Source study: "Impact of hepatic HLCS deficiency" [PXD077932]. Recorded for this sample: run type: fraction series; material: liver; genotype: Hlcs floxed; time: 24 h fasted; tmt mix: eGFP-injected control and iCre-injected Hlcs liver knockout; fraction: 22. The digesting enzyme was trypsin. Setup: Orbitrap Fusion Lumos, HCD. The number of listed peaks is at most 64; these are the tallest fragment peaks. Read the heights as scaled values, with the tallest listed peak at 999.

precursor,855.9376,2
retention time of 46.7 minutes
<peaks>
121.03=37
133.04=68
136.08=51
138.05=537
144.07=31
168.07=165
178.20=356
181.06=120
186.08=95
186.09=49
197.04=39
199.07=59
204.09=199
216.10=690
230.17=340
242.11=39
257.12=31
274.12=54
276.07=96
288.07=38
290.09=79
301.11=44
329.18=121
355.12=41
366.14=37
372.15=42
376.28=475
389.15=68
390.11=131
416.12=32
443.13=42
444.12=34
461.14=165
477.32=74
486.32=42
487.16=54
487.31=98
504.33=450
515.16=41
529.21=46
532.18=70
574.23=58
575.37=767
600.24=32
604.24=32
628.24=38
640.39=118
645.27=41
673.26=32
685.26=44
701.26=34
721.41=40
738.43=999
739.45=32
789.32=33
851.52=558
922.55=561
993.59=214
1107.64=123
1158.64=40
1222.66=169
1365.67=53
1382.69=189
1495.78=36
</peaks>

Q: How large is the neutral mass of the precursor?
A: 1709.861 Da, found by subtracting 1.00728 from the m/z and multiplying the difference by 2.

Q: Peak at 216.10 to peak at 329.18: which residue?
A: The residue mass of leucine or isoleucine (L/I) is 113.08, which matches the gap of 113.08.

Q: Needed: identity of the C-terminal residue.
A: Lysine, written K.

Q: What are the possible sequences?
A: {"SQIC[Carbamidomethyl]DNAALYAQK[TMT6plex]": "99%"}

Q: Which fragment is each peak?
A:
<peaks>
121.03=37 n/a
133.04=68 immonium C(cam)
136.08=51 immonium Y
138.05=537 n/a
144.07=31 n/a
168.07=165 n/a
178.20=356 n/a
181.06=120 n/a
186.08=95 n/a
186.09=49 internal NA
197.04=39 n/a
199.07=59 b2-NH3
204.09=199 n/a
216.10=690 b2
230.17=340 cleaved tag
242.11=39 n/a
257.12=31 internal NAA
274.12=54 internal IC[Carbamidomethyl]
276.07=96 internal C[Carbamidomethyl]D
288.07=38 n/a
290.09=79 n/a
301.11=44 internal DNA
329.18=121 b3
355.12=41 n/a
366.14=37 n/a
372.15=42 internal DNAA
376.28=475 y1
389.15=68 internal IC[Carbamidomethyl]D
390.11=131 internal C[Carbamidomethyl]DN
416.12=32 n/a
443.13=42 n/a
444.12=34 n/a
461.14=165 internal C[Carbamidomethyl]DNA
477.32=74 n/a
486.32=42 y2-H2O
487.16=54 n/a
487.31=98 y2-NH3
504.33=450 y2
515.16=41 n/a
529.21=46 n/a
532.18=70 n/a
574.23=58 n/a
575.37=767 y3
600.24=32 n/a
604.24=32 b5
628.24=38 n/a
640.39=118 n/a
645.27=41 n/a
673.26=32 n/a
685.26=44 n/a
701.26=34 b6-NH3
721.41=40 y4-NH3
738.43=999 y4
739.45=32 n/a
789.32=33 b7
851.52=558 y5
922.55=561 y6
993.59=214 y7
1107.64=123 y8
1158.64=40 n/a
1222.66=169 y9
1365.67=53 y10-NH3
1382.69=189 y10
1495.78=36 y11
</peaks>

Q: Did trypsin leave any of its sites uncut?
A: The peptide contains none.

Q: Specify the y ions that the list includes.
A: y1, y2, y3, y4, y5, y6, y7, y8, y9, y10 and y11.

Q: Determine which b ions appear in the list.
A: b2, b3, b5 and b7.